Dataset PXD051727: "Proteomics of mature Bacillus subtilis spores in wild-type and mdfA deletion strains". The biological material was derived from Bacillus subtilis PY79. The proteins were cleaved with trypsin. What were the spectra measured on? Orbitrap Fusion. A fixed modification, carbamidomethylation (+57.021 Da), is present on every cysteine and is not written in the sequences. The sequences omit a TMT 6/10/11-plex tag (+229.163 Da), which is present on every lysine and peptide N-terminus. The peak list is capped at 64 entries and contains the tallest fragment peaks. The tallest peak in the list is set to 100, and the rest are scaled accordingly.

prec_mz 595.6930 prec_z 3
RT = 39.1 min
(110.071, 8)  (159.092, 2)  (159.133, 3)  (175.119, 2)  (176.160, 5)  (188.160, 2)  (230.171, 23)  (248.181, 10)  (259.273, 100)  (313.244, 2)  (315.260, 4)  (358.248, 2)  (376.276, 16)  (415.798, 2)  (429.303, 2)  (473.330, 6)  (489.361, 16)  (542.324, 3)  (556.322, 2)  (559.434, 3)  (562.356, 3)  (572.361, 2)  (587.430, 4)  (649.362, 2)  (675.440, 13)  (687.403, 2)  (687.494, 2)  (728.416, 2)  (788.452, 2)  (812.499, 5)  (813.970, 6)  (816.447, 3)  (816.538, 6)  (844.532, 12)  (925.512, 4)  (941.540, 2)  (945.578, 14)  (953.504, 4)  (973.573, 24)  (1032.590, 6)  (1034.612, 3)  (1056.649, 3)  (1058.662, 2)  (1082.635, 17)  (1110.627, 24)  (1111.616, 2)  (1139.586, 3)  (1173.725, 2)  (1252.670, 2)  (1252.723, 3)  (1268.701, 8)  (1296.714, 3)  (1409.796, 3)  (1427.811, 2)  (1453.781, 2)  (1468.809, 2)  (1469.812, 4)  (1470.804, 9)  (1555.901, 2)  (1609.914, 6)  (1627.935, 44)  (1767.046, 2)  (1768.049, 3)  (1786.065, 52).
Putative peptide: KQEEHWLK
Est. probability: 0.99
Other possibilities: none found
Formula: C74[13C]12H136N17[15N]3O20
Precursor error: +1.0 ppm
Intensity explained: 37%
Bonds covered: 7 of 7
From protein: Surfactin synthase subunit 1 (srfAA, P27206)
Position in protein: 2275-2282
Taxon: Bacillus subtilis
Residues whose order the peaks leave open: none
What each peak is:
immonium H	110.07
immonium W	159.09
intact tag	230.17
b2++	358.25
y1	376.28
y2	489.36
a1	559.43
b1	587.43
y3	675.44
a2	687.49
y4	812.50
a3	816.54
b3	844.53
y5	941.54
a4	945.58
b4	973.57
a5	1082.64
b5	1110.63
b6	1296.71
b7	1409.80